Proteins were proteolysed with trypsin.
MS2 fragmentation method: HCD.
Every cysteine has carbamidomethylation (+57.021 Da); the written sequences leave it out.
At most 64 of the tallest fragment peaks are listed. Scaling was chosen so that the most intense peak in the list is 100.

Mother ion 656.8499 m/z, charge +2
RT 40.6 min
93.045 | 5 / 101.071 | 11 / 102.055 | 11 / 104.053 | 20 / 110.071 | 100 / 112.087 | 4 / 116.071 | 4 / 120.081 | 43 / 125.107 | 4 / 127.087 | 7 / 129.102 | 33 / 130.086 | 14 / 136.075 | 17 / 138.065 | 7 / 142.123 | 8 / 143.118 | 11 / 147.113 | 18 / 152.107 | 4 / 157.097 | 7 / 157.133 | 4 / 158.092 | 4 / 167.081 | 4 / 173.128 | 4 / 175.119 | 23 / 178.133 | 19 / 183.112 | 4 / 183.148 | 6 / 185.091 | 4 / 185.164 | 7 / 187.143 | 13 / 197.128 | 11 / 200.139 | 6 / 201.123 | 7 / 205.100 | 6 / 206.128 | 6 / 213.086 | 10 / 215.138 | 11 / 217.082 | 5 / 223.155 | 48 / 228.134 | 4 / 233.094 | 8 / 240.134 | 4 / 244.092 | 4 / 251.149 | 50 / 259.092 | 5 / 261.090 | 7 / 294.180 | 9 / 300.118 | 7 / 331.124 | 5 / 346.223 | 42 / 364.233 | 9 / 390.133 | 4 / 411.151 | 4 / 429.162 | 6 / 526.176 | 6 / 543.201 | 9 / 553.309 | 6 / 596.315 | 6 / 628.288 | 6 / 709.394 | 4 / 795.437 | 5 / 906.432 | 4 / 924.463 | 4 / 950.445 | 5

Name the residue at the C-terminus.
Lysine, K.

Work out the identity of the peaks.
* 147.113 = y1 +K
* 294.180 = y2 +F
* 251.149 = b2 +HL
* 364.233 = b3 +L
* 906.432 = b8
* 129.102 = y1-H2O
* 130.086 = y1-NH3
* 346.223 = b3-H2O
* 223.155 = a2
* 185.091 = int. PD-CO
* 200.139 = int. NI-CO
* 213.086 = int. PD
* 217.082 = int. SE
* 228.134 = int. NI
* 244.092 = int. EN
* 300.118 = int. PDS
* 331.124 = int. SEN
* 429.162 = int. PDSE
* 543.201 = int. PDSEN
* 102.055 = imm E
* 110.071 = imm H
* 120.081 = imm F

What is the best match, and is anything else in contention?
HLLPDSENIFK (prob. 99%)

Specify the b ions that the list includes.
b2, b3 and b8.

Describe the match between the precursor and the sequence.
Theoretical m/z = 656.8484, thus error = +2.2 ppm.